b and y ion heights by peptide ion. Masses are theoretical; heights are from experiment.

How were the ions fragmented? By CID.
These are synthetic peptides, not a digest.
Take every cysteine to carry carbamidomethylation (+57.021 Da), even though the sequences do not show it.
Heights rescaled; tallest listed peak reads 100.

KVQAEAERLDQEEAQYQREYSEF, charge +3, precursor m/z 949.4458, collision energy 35
```
(295.129 1) y2
(356.229 4) b3
(382.161 4) y3
(427.266 3) b4
(456.749 1) b8++
(513.291 4) b9++
(556.309 4) b5
(561.249 3) y8++
(570.804 56) b10++
(627.346 3) b6
(634.833 5) b11++
(674.267 4) y5
(699.355 11) b12++
(725.318 3) y11++
(756.389 9) b7
(763.876 29) b13++
(789.839 4) y12++
(799.394 29) b14++
(830.368 24) y6
(853.868 16) y13++
(863.424 20) b15++
(911.382 5) y14++
(912.490 8) b8
(958.427 9) y7
(967.924 3) y15++
(1008.985 19) b17++
(1025.574 5) b9
(1045.974 16) y16++
(1087.035 13) b18++
(1110.496 7) y17++
(1121.490 33) y8
(1140.601 12) b10
(1146.014 37) y18++
(1151.557 27) b19++
(1210.536 17) y19++
(1233.088 71) b20++
(1246.054 73) y20++
(1249.548 19) y9
(1268.659 16) b11
(1276.604 35) b21++
(1310.083 39) y21++
(1320.585 16) y10
(1341.125 35) b22++
(1359.618 100) y22++
(1397.702 1) b12
(1449.628 8) y11
(1526.745 3) b13
(1578.671 3) y12
(1706.729 11) y13
```

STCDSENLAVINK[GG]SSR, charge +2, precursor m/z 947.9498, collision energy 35
```
(349.183 9) y3
(464.145 4) b4
(551.177 2) b5
(591.321 14) y4
(672.865 1) y11++
(680.219 2) b6
(705.364 78) y5
(716.381 3) y12++
(773.895 3) y13++
(794.262 3) b7
(818.448 100) y6
(853.910 21) y14++
(904.434 3) y15++
(907.346 17) b8
(917.516 60) y7
(978.383 9) b9
(988.553 69) y8
(1077.452 19) b10
(1101.637 18) y9
(1190.536 13) b11
(1215.680 19) y10
(1304.579 3) b12
(1344.723 6) y11
(1431.755 7) y12
(1546.717 10) b13
(1633.749 2) b14
(1720.781 2) b15
```

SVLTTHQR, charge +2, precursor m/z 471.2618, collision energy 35
```
(175.119 3) y1
(187.108 15) b2
(271.146 3) y4++
(300.192 6) b3
(303.178 11) y2
(321.670 8) y5++
(378.212 100) y6++
(401.239 5) b4
(427.746 5) y7++
(440.236 17) y3
(541.284 22) y4
(639.346 6) b6
(642.332 44) y5
(755.416 35) y6
(767.405 4) b7
```

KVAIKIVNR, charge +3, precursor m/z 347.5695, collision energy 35
```
(175.119 5) y1
(251.161 43) y4++
(289.162 24) y2
(315.208 10) y5++
(327.239 14) b6++
(371.750 5) y6++
(388.230 48) y3
(407.269 71) y7++
(412.292 19) b4
(433.795 19) b8++
(456.803 100) y8++
(501.314 24) y4
(540.387 19) b5
```

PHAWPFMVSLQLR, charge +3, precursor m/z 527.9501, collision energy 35
```
(175.119 5) y1
(208.634 1) y3++
(235.119 5) b2
(265.176 6) y4++
(288.203 14) y2
(295.148 6) b5++
(306.156 2) b3
(308.692 12) y5++
(358.227 16) y6++
(368.682 12) b6++
(416.262 32) y3
(423.747 10) y7++
(434.202 82) b7++
(483.736 100) b8++
(492.235 17) b4
(497.281 4) y8++
(545.807 6) y9++
(583.794 24) b10++
(589.288 3) b5
(616.378 98) y5
(638.847 4) y10++
(647.824 16) b11++
(674.366 2) y11++
(704.366 19) b12++
(715.446 26) y6
(736.357 14) b6
(846.487 8) y7
(867.397 43) b7
(966.465 8) b8
(1053.497 4) b9
```

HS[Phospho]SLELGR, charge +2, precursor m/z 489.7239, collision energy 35
```
(175.119 9) y1
(232.140 23) y2
(294.179 8) y5++
(305.065 42) b2
(345.224 88) y3
(374.157 3) b6++
(392.097 2) b3
(474.267 38) y4
(505.181 9) b4
(587.351 31) y5
(634.223 41) b5
(674.383 100) y6
(747.307 16) b6
(804.329 5) b7
(841.382 50) y7
```

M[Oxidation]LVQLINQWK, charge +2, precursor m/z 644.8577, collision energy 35
```
(261.127 28) b2
(333.192 16) y2
(360.195 50) b3
(461.251 9) y3
(465.264 1) y7++
(488.254 11) b4
(514.798 6) y8++
(575.294 65) y4
(601.338 26) b5
(688.378 44) y5
(714.422 37) b6
(801.462 38) y6
(828.465 8) b7
(929.520 100) y7
(956.523 13) b8
(1028.589 46) y8
(1141.673 1) y9
(1142.603 22) b9
```